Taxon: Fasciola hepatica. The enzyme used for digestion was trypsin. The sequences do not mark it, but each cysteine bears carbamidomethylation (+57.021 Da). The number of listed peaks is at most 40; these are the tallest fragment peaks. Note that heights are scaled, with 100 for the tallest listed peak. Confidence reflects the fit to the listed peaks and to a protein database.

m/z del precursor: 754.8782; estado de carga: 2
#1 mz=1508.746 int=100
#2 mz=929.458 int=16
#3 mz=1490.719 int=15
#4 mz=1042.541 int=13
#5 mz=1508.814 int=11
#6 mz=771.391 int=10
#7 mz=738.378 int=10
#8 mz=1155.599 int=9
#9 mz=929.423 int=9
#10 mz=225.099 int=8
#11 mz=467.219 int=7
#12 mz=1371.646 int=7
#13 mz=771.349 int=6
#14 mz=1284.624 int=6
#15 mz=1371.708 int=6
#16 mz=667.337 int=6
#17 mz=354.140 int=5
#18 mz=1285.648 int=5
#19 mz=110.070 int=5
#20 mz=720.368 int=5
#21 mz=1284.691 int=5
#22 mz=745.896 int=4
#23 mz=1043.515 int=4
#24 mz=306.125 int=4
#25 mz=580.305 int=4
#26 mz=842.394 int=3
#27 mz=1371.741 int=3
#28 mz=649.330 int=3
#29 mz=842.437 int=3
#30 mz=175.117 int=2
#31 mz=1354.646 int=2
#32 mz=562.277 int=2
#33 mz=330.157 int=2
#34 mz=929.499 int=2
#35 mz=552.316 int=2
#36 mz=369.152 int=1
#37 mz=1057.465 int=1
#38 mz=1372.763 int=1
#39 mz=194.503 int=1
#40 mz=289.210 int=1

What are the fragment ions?
ion	m/z
y1	175.117
y8	929.458
y9	1042.541
y10	1155.599
y12	1371.708
b2	225.099
b3	354.140
b4	467.219
b5	580.305
b6	667.337
b7	738.378
y12-NH3	1354.646
b6-H2O	649.330
b7-H2O	720.368
a5	552.316
precursor	1508.746
Imm-H	110.070

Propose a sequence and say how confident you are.
HSEILSAPQQNER
Confidence: very strong, 99%
Runners-up: none found

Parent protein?
S-syntaxin (D915_005119, A0A4E0R5H0), residues 65 to 77.

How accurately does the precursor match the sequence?
The calculated value is m/z 754.8762, and the resulting error is +2.6 ppm.